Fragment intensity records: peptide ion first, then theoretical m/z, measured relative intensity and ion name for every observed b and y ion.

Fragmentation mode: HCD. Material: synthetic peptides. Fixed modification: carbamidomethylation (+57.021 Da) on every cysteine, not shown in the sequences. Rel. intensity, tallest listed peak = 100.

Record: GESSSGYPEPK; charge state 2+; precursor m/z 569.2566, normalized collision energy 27
<pre>
187.0713: 100.0 b2
951.4418: 96.0 y9
470.2609: 87.0 y4
777.3777: 75.0 y7
244.1656: 65.0 y2
690.3457: 61.0 y6
864.4098: 50.0 y8
274.1034: 29.0 b3
633.3243: 18.0 y5
476.2245: 12.0 y9²⁺
668.2522: 7.0 b7
894.3476: 5.0 b9
147.1128: 4.0 y1
361.1354: 4.0 b4
373.2082: 4.0 y3
389.1925: 4.0 y7²⁺
448.1674: 4.0 b5
432.7085: 3.0 y8²⁺
505.1889: 2.0 b6
</pre>

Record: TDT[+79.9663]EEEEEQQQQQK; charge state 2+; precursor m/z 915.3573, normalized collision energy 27
<pre>
916.4483: 100.0 y7
1045.4908: 98.0 y8
1174.5334: 97.0 y9
659.3471: 71.0 y5
1303.5760: 59.0 y10
787.4057: 56.0 y6
403.2299: 53.0 y3
531.2885: 46.0 y4
147.1128: 45.0 y1
275.1714: 42.0 y2
656.1811: 41.0 b5
527.1385: 29.0 b4
1432.6187: 29.0 y11
914.2663: 26.0 b7
398.0959: 23.0 b3
1043.3088: 16.0 b8
785.2237: 13.0 b6
</pre>

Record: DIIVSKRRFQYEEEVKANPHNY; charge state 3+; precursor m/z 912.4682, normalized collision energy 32
<pre>
1103.5844: 100.0 b18²⁺
530.2358: 48.1 y4
897.4626: 46.9 b14²⁺
1046.5629: 29.6 b17²⁺
433.1830: 24.7 y3
229.1183: 23.5 b2
946.9969: 23.5 b15²⁺
768.4201: 21.0 b12²⁺
1011.0444: 19.8 b16²⁺
342.2024: 17.3 b3
296.1241: 13.6 y2
832.9414: 13.6 b13²⁺
1152.1107: 9.9 b19²⁺
484.8036: 4.9 b8²⁺
182.0812: 3.7 y1
</pre>

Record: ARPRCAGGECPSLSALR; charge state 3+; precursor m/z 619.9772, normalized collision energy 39
<pre>
743.4410: 100.0 y7
175.1190: 79.0 y1
646.3882: 48.0 y6
815.8931: 40.0 y15²⁺
478.2300: 34.0 b9²⁺
446.2722: 33.0 y4
558.2453: 29.0 b10²⁺
650.2877: 21.0 b12²⁺
559.3562: 20.0 y5
228.1455: 18.0 b2
750.3458: 18.0 b14²⁺
706.8297: 17.0 b13²⁺
903.4717: 17.0 y8
785.8643: 16.0 b15²⁺
372.2242: 9.0 y7²⁺
241.1533: 8.0 b4²⁺
385.1979: 7.0 b7²⁺
321.1686: 6.0 b5²⁺
1217.5942: 6.0 y12
842.4063: 5.0 b16²⁺
955.4526: 5.0 b9
1089.5358: 5.0 y10
</pre>

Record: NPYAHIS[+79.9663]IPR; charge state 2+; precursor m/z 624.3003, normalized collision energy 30
<pre>
567.2788: 100.0 y9²⁺
272.1717: 85.0 y2
375.1663: 64.0 b3
446.2034: 43.0 b4
583.2623: 41.0 b5
873.4342: 39.0 y7
212.1030: 32.0 b2
696.3464: 29.0 b6
802.3971: 29.0 y6
385.2558: 28.0 y3
175.1190: 26.0 y1
552.2542: 16.0 y4
401.7022: 13.0 y6²⁺
</pre>

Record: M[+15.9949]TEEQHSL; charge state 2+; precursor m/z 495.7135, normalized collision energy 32
<pre>
742.3366: 100.0 y6
356.1928: 92.0 y3
110.0706: 87.0 imm. H
249.0903: 66.0 b2
613.2940: 49.0 y5
219.1339: 40.0 y2
843.3843: 30.0 y7
132.1019: 20.0 y1
378.1329: 20.0 b3
635.2341: 19.0 b5
484.2514: 17.0 y4
</pre>

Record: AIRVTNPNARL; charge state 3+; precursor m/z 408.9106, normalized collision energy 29
<pre>
285.6715: 100.0 y5²⁺
655.3886: 84.0 b6
570.3358: 78.0 y5
473.2831: 60.0 y4
359.2401: 31.0 y3
541.3456: 25.0 b5
341.2296: 11.0 b3
520.8016: 10.0 y9²⁺
440.2980: 8.0 b4
271.1765: 5.0 b5²⁺
185.1284: 4.0 b2
288.2030: 3.0 y2
577.3436: 3.0 y10²⁺
328.1979: 2.0 b6²⁺
376.7243: 2.0 b7²⁺
684.3787: 2.0 y6
</pre>

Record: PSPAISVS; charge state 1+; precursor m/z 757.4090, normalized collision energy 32
<pre>
353.1819: 100.0 b4
466.2660: 36.0 b5
573.3243: 34.0 y6
553.2980: 19.0 b6
185.0921: 18.0 b2
282.1448: 6.0 b3
652.3665: 5.0 b7
405.2344: 4.0 y4
205.1183: 2.0 y2
660.3563: 2.0 y7
292.1503: 1.0 y3
</pre>

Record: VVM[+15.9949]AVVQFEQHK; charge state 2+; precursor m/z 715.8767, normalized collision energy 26
<pre>
915.4683: 100.0 y7
616.8082: 97.8 y10²⁺
417.2166: 72.5 b4
346.1795: 53.9 b3
516.2850: 47.2 b5
1085.5739: 47.2 y9
816.3999: 38.5 y6
1014.5367: 34.1 y8
688.3413: 29.7 y5
666.3425: 27.5 y11²⁺
199.1441: 22.0 b2
1232.6093: 22.0 y10
541.2729: 16.5 y4
284.1717: 15.4 y2
615.3535: 14.3 b6
412.2303: 11.0 y3
147.1128: 7.7 y1
743.4120: 4.4 b7
507.7720: 3.3 y8²⁺
543.2905: 3.3 y9²⁺
890.4804: 3.3 b8
1019.5230: 2.2 b9
1147.5817: 2.2 b10
1284.6405: 2.2 b11
</pre>

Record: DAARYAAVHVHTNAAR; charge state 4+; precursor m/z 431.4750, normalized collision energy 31
<pre>
512.9429: 100.0 y14³⁺
453.2386: 71.0 y8²⁺
669.3427: 70.0 y6
431.2361: 57.0 y4
532.2838: 48.0 y5
317.1932: 38.0 y3
335.1750: 35.0 y6²⁺
414.2096: 34.0 b4
719.3471: 33.0 b7
536.6219: 29.0 y15³⁺
384.7092: 25.0 y7²⁺
175.1190: 24.0 y1
187.0713: 22.0 b2
768.4111: 22.0 y7
538.2914: 20.0 y10²⁺
648.3100: 20.0 b6
502.7729: 19.0 y9²⁺
302.4949: 18.0 y8³⁺
478.2408: 18.0 b9²⁺
246.1561: 16.0 y2
489.2639: 14.0 y13³⁺
577.2729: 14.0 b5
818.4155: 13.0 b8
324.6586: 9.0 b6²⁺
335.5177: 8.0 y9³⁺
266.6455: 7.0 y5²⁺
573.8100: 7.0 y11²⁺
431.5547: 5.0 b12³⁺
527.7751: 5.0 b10²⁺
655.3416: 5.0 y12²⁺
1054.5428: 5.0 b10
207.6084: 4.0 b4²⁺
289.1401: 4.0 b5²⁺
596.3045: 4.0 b11²⁺
359.1967: 3.0 y10³⁺
360.1772: 3.0 b7²⁺
397.8721: 3.0 b11³⁺
646.8284: 3.0 b12²⁺
437.2302: 2.0 y12³⁺
469.5690: 2.0 b13³⁺
493.2480: 2.0 b14³⁺
905.4700: 2.0 y8
955.4744: 2.0 b9
382.8757: 1.0 y11³⁺
</pre>

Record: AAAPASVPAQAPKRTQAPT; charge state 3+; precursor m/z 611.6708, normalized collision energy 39
<pre>
633.3517: 100.0 y12²⁺
143.0815: 81.0 b2
217.1183: 66.0 y2
1265.6960: 58.0 y12
898.5105: 52.0 y8
337.1850: 28.0 y6²⁺
969.5476: 25.0 y9
736.3988: 24.0 b9
214.1186: 14.0 b3
761.9205: 14.0 y15²⁺
726.4019: 10.0 y14²⁺
1168.6433: 10.0 y11
584.8253: 8.0 y11²⁺
1097.6062: 8.0 y10
288.1554: 7.0 y3
549.3067: 7.0 y10²⁺
665.3617: 6.0 b8
673.3628: 6.0 y6
682.8859: 6.0 y13²⁺
881.4839: 6.0 y18²⁺
449.7589: 4.0 y8²⁺
801.4577: 4.0 y7
810.4468: 4.0 y16²⁺
120.0655: 3.0 y1
311.1714: 3.0 b4
485.2774: 3.0 y9²⁺
864.4574: 3.0 b10
1032.5472: 3.0 b12
1451.7965: 2.0 y14
382.2085: 1.0 b5
</pre>